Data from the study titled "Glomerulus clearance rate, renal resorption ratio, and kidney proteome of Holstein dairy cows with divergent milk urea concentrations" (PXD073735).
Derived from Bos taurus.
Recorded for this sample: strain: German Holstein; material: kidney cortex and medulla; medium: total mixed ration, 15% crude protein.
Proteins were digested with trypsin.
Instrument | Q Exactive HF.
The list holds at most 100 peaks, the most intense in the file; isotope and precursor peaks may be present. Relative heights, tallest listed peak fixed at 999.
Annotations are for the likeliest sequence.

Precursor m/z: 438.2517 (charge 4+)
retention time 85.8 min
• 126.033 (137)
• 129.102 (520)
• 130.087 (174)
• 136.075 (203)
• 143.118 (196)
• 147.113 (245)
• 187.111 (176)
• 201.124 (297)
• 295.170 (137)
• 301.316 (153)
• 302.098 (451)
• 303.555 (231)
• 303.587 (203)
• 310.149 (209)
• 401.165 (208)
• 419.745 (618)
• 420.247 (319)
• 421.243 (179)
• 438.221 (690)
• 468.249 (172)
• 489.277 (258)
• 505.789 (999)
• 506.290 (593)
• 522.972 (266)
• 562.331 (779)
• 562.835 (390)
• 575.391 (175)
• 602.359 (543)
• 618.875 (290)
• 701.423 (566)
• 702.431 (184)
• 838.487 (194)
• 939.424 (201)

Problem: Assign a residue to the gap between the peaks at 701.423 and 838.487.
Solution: The gap is 137.064, which matches histidine (H), residue mass 137.059.

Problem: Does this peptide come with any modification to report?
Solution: No, none.

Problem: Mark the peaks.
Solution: y4 = 489.277, y5 = 602.359, y6 = 701.423, y7 = 838.487, y7(2+) = 419.745, y9(2+) = 505.789, y10(2+) = 562.331, y11(2+) = 618.875, b4 = 401.165, a2 = 129.102, internal GED = 302.098, internal TAH = 310.149, y7(2+) isotope = 420.247, y9(2+) isotope = 506.290, y10(2+) isotope = 562.835, y6 isotope = 702.431

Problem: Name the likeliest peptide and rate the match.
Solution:
1) VGEDILITAHVLKEGR, near certain, 99%